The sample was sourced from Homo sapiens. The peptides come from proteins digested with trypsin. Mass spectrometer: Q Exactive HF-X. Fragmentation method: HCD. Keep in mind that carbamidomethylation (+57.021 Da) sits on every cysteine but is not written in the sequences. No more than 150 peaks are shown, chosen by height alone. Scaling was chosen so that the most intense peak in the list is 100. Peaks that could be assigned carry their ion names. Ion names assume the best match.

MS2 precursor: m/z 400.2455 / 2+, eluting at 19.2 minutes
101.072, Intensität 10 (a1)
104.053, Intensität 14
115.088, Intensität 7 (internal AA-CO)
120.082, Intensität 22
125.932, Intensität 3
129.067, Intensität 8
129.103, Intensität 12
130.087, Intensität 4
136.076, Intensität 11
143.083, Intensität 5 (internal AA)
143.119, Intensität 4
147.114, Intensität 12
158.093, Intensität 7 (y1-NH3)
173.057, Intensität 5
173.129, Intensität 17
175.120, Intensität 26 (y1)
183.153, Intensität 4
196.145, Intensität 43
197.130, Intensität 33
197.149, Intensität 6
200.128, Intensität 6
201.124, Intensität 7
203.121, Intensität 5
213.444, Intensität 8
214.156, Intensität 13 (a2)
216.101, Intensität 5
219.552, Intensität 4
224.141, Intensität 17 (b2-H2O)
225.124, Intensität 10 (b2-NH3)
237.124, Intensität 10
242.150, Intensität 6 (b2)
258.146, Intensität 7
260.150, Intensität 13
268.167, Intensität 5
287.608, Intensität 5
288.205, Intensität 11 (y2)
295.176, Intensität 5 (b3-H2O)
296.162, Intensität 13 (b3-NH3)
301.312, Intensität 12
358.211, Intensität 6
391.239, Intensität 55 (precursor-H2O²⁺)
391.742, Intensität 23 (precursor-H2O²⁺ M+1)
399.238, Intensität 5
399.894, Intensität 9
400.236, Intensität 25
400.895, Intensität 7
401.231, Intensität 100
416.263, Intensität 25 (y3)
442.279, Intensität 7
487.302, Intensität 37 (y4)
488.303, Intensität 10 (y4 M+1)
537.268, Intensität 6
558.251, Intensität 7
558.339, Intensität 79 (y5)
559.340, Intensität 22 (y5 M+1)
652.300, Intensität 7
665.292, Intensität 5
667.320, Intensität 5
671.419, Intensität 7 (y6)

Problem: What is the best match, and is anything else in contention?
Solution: QLAAQLR
Confidence: 99%
Also possible: none close

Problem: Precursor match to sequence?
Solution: Expected m/z 400.2429; deviation +6.6 ppm.